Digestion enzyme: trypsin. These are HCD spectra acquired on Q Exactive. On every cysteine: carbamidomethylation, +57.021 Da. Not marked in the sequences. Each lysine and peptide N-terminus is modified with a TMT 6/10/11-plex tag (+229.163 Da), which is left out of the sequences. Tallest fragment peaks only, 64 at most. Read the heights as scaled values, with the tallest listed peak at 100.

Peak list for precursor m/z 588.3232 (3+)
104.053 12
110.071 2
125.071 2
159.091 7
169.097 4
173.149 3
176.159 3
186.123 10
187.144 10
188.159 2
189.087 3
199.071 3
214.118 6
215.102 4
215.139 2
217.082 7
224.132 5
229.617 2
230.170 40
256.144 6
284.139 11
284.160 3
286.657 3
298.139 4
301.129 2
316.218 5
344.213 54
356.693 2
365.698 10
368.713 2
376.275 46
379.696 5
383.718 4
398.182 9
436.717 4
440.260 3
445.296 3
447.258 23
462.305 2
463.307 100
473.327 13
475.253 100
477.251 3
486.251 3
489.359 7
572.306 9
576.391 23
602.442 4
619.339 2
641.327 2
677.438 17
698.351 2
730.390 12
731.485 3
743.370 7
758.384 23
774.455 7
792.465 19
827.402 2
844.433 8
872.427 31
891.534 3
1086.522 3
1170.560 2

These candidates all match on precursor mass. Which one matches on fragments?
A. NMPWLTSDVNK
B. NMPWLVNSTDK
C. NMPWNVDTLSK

Choice C (NMPWNVDTLSK). Matched b and y fragment ions: 5 for A, 5 for B and 12 for C.

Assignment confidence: 99%
Fragment ions: 463.307 [y(2)], 475.253 [b(2)], 344.213 [b(1)], 376.275 [y(1)], 230.170 [intact tag], 872.427 [b(5)], 447.258 [a(2)], 758.384 [b(4)], 576.391 [y(3)], 792.465 [y(5)], 677.438 [y(4)], 104.053 [M immonium], 730.390 [a(4)], 284.139 [int PW], 187.144 [int TL-CO], 186.123 [int NV-CO], 572.306 [b(3)], 398.182 [int PWN], 844.433 [a(5)], 774.455 [y(5)-H2O], 217.082 [int DT], 159.091 [W immonium], 256.144 [int PW-CO], 214.118 [int NV], 316.218 [a(1)], 215.102 [int VD], 445.296 [y(2)-H2O], 1086.522 [b(7)], 189.087 [int DT-CO], 199.071 [int DT-H2O], 891.534 [y(6)], 215.139 [int TL], 301.129 [int WN]